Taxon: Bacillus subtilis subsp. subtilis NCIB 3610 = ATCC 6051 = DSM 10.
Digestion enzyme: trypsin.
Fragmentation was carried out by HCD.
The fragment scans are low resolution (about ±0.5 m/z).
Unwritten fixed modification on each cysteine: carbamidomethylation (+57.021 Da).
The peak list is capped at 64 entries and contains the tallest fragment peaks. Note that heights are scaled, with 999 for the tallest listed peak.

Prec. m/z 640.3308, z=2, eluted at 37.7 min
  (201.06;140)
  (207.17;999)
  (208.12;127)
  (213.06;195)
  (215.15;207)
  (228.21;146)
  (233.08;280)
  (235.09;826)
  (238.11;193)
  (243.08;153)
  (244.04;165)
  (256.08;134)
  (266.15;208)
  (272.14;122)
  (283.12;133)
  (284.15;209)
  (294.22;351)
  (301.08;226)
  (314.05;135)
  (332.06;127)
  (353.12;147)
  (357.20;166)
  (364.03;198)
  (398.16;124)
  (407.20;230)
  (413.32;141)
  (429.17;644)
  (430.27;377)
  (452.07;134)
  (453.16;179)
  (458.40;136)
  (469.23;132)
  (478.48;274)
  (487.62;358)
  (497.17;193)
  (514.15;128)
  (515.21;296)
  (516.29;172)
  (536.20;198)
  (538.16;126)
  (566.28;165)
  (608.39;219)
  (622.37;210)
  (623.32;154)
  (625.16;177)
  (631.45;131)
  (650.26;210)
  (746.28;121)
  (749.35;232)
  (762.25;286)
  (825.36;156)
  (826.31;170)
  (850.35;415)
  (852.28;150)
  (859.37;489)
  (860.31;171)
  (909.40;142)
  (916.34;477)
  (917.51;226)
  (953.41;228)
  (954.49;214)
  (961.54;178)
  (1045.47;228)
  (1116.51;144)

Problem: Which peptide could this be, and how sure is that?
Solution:
- ETAQTVNELFK [99%]

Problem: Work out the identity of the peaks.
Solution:
b2-H2O 213.06
b3-H2O 284.15
y2 294.22
y3 407.20
b5-NH3 514.15
y4 536.20
precursor-H2O^2 631.45
y5 650.26
y6 749.35
y7 850.35
b10-NH3 1116.51

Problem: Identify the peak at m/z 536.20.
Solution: The peak at m/z 536.20 comes from y4, that is, the last 4 residues (ELFK), charge 1+.